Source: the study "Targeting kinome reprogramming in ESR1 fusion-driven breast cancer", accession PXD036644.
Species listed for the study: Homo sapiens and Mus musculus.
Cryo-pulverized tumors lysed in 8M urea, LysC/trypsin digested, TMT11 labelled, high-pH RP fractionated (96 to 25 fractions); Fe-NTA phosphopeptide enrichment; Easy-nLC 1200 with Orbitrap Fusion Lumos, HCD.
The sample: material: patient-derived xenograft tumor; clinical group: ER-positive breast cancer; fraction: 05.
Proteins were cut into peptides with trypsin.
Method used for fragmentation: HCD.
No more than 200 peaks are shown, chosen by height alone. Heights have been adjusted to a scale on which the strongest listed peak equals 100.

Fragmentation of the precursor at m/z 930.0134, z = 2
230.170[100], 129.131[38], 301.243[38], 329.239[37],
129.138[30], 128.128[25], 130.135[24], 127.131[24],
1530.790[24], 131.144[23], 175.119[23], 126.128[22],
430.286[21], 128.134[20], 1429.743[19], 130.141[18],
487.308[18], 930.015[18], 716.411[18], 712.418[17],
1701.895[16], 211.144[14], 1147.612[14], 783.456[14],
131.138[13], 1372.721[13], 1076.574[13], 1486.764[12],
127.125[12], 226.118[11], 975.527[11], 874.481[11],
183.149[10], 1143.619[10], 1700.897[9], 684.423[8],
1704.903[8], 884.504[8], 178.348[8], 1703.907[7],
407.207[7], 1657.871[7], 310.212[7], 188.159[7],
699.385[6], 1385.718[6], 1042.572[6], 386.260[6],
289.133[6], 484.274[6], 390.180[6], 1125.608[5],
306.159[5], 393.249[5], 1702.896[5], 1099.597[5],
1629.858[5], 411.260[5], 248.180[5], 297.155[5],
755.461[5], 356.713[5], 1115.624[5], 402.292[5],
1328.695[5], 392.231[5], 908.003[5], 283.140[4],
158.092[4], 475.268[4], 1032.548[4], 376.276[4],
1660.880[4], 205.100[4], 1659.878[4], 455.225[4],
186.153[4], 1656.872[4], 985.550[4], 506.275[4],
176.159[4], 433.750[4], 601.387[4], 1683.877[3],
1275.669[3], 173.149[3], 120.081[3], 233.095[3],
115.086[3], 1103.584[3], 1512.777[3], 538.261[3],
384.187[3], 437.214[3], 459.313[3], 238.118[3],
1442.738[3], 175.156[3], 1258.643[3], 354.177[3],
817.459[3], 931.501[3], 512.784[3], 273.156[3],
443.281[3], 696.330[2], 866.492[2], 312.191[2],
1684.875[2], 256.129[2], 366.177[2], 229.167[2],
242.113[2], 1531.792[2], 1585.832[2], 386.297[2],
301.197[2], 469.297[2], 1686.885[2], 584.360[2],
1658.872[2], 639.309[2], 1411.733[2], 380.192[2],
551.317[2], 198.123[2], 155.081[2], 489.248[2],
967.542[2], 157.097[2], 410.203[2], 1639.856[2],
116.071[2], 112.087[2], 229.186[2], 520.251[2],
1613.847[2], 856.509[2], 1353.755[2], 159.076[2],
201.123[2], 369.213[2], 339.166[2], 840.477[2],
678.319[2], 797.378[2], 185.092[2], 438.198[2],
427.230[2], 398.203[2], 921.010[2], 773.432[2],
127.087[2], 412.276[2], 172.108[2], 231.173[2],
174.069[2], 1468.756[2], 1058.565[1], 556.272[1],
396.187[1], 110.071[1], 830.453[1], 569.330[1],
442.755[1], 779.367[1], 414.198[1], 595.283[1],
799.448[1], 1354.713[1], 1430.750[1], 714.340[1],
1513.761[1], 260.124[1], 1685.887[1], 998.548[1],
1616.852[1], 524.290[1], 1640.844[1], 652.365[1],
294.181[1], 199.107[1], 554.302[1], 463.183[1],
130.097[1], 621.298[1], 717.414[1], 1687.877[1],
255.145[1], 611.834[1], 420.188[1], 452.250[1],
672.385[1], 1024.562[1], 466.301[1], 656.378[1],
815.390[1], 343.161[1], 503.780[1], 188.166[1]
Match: [+229.1629]-VTGPQATTGTPLVTMR
Confidence: confident
Calculated monoisotopic mass: 1858.0185 Da
Precursor error: -3.4 ppm
Explained intensity: 74%
Cleavages seen: 14 of 15
Observed mass: 1858.012 Da
Order not shown by the fragments: P11-L12
Assignments:
Imm-R-NH3: 112.09
tag reporter: 126.13
internal GP-CO: 127.09
tag reporter: 127.13
tag reporter: 127.13
tag reporter: 128.13
tag reporter: 128.13
tag reporter: 129.13
tag reporter: 129.14
tag reporter: 130.14
tag reporter: 130.14
tag reporter: 131.14
tag reporter: 131.14
internal GP: 155.08
y1-NH3: 158.09
internal TG: 159.08
y1: 175.12
internal PL-CO: 183.15
internal PQ-CO: 198.12
internal TP: 199.11
internal VT: 201.12
internal TM-CO: 205.10
internal PL: 211.14
internal PQ: 226.12
tag ion: 230.17
tag ion 13C: 231.17
internal TM: 233.10
internal TGP-H2O: 238.12
internal TTG-H2O: 242.11
internal TGP: 256.13
internal TTG: 260.12
internal GPQ: 283.14
y2-NH3: 289.13
internal TPL-H2O: 294.18
internal PQA: 297.16
a1: 301.24
y2: 306.16
internal PLV: 310.21
internal TPL: 312.19
b1: 329.24
internal GPQA: 354.18
internal GTPL: 369.21
internal TGPQ: 384.19
y3-NH3: 390.18
internal PQAT: 398.20
a2: 402.29
y3: 407.21
internal TPLV: 411.26
b2-H2O: 412.28
b2: 430.29
a3: 459.31
b3-H2O: 469.30
b3: 487.31
y4-NH3: 489.25
y4: 506.28
internal PQATTG: 556.27
b4: 584.36
a5: 684.42
y6-NH3: 699.39
b5: 712.42
y6: 716.41
y6 13C: 717.41
a6: 755.46
b6: 783.46
y7-H2O: 799.45
y7: 817.46
a7: 856.51
b7-H2O: 866.49
y8: 874.48
b7: 884.50
precursor-H2O^2+: 921.01
precursor^2+: 930.02
b8-H2O: 967.54
y9: 975.53
b8: 985.55
b9-H2O: 1024.56
b9: 1042.57
y10-H2O: 1058.57
y10: 1076.57
a10: 1115.62
b10-H2O: 1125.61
b10: 1143.62
y11: 1147.61
y12-NH3: 1258.64
y12: 1275.67
b12: 1353.76
y13-H2O: 1354.71
y13: 1372.72
y14-H2O: 1411.73
y14: 1429.74
y14 13C: 1430.75
y15-H2O: 1512.78
y15-NH3: 1513.76
y15: 1530.79
y15 13C: 1531.79